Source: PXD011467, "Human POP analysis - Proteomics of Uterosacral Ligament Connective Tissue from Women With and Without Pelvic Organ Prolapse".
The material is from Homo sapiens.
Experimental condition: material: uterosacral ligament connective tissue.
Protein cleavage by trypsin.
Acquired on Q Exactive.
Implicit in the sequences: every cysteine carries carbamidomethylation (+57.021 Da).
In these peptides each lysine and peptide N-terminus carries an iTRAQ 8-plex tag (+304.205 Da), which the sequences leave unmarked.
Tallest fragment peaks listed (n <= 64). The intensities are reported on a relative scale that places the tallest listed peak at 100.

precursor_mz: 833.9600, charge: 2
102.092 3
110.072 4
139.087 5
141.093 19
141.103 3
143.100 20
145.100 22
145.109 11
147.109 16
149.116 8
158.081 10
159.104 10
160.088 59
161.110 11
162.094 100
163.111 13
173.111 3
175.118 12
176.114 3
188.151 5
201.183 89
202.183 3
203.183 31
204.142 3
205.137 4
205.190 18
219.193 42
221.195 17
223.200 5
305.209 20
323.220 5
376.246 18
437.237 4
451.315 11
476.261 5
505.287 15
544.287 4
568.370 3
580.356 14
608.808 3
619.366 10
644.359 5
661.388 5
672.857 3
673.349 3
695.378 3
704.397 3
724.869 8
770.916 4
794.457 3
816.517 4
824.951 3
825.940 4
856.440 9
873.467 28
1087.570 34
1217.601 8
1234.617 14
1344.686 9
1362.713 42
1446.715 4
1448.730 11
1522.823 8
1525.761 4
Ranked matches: {"AERPDVDEK": "very high"}
Modified residues: only the fixed ones | Molecular formula: C57[13C]14H119N19[15N]2O24 | Error: -5.6 ppm | Matched intensity: 20% | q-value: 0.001 | Source protein: Cytoplasmic dynein 1 heavy chain 1 (DYNC1H1, Q14204) | Position in protein: 3719-3727 | Measured neutral mass: 1665.905 Da | Order taken from the database: P4-D5
Fragment assignments: 305.209: whole tag | 376.246: b1 | 437.237: b5++ | 451.315: y1 | 505.287: b2 | 544.287: b7++ | 580.356: y2 | 608.808: b8++ | 644.359: b3-NH3 | 661.388: b3 | 695.378: y3 | 794.457: y4 | 824.951: prec-H2O++ | 856.440: b5-NH3 | 873.467: b5 | 1087.570: b7